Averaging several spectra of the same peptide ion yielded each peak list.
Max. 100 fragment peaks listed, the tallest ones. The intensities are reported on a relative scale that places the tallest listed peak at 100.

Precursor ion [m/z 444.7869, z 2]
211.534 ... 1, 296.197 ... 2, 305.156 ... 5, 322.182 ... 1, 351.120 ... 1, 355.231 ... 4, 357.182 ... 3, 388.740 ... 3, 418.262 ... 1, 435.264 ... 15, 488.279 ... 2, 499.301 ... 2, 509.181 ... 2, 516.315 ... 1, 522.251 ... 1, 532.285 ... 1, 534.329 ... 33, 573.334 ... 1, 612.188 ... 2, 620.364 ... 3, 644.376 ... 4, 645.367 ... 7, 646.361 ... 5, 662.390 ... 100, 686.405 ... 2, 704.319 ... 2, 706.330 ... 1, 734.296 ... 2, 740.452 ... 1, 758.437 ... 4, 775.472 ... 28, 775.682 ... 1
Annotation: y2-NH3 305.156, y2 322.182, b3 355.231, y3 435.264, QVIF internal 488.279, y4-H2O 516.315, y4 534.329, y5-NH3 645.367, y5-NH3 M+1 646.361, y5 662.390, y6-NH3 758.437, y6 775.472
Putative peptide: ILQVIFR, very strong
PTMs: none | Molecular formula: C43H73N11O9 | Monoisotopic mass: 887.5593 Da | Intensity explained: 85% | Order not fixed by the main ion series: F6-R7

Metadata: Source species: Zea mays. The data were collected using CID fragmentation.